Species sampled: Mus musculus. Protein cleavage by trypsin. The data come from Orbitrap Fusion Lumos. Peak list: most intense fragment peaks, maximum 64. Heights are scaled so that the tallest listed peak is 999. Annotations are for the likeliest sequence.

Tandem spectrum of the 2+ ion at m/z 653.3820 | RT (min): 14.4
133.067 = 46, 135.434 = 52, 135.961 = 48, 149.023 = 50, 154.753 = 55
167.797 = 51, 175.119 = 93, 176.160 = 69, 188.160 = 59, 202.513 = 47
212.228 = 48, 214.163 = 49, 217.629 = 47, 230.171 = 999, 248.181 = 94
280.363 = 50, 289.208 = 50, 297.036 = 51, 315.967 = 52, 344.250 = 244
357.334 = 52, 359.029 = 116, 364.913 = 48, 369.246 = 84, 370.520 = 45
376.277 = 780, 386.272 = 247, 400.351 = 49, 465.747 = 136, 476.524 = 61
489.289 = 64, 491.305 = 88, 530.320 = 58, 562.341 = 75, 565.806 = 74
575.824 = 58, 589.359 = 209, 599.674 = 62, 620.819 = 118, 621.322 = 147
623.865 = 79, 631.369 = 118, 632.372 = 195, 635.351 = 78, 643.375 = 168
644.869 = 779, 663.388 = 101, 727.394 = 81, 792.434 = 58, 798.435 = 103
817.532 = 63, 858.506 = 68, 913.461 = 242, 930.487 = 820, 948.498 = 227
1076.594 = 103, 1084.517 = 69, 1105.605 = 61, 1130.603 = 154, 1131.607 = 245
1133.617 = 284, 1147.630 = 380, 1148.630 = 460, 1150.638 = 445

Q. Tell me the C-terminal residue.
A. Lysine (K)

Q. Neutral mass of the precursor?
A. Take the m/z, subtract 1.00728, multiply what remains by 2, and you get 1304.749 Da.

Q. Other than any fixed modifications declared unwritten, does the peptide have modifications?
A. Yes, it is modified: a TMT 6/10/11-plex tag on the N-terminus and a TMT 6/10/11-plex tag on K7.

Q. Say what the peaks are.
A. 376.277 y1, 491.305 y2, 562.341 y3, 663.388 y4, 792.434 y5, 386.272 b1, 643.375 b3, 930.487 b6, 465.747 b6²⁺, 727.394 b4-NH3, 798.435 b5-NH3, 913.461 b6-NH3, 644.869 precursor-NH3²⁺, 230.171 tag ion

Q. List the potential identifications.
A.
1. [+229.1629]-RQETADK[+229.1629] (0.99)